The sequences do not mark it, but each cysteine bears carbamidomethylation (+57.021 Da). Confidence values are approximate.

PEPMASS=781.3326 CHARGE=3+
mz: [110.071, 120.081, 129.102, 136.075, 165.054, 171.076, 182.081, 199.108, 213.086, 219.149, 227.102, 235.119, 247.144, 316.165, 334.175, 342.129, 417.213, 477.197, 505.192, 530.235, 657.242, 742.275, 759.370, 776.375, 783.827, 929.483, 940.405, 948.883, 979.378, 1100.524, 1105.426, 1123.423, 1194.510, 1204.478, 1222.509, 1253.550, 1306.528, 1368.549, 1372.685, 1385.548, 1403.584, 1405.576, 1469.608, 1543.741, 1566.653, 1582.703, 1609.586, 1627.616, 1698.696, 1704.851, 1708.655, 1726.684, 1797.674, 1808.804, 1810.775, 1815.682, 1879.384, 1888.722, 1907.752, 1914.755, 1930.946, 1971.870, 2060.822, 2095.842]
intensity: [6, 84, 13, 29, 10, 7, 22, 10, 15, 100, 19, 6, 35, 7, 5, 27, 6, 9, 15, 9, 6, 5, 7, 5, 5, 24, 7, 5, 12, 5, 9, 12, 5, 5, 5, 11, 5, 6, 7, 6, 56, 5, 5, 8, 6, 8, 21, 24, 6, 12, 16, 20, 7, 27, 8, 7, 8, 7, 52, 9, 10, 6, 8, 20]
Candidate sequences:
* FVSTPDEYPGGHDREDDGSVY (0.90)
PTMs: none
Monoisotopic mass: 2340.9771 Da
Share of listed intensity explained: 54%
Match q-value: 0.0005
Protein match: Synemin (Synm, Q70IV5)
Location: 831-851
Species: Mus musculus
Measured neutral mass: 2340.976 Da
Peak identities: 219.15 -> a2, 120.08 -> imm(F), 1403.58 -> y13, 1907.75 -> y17, 247.14 -> b2, 136.08 -> imm(Y), 342.13 -> int. PDE, 182.08 -> y1, 2095.84 -> y19, 505.19 -> int. PDEY, 213.09 -> int. PD, 199.11 -> int. TP, 316.17 -> b3-H2O, 940.41 -> y8, 110.07 -> imm(H), 417.21 -> b4-H2O, 1566.65 -> y14, 1306.53 -> y12, 334.18 -> b3, 783.83 -> y14++

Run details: The sample material stems from Mus musculus. FACS-sorted cells or tissue homogenised in 6 M guanidine HCl, 80% acetonitrile precipitation, HLB µElution SPE, reduction and alkylation; nano-flow LC-MS/MS on Q Exactive Plus, data-dependent acquisition, PEAKS identification. Protease digestion: not performed.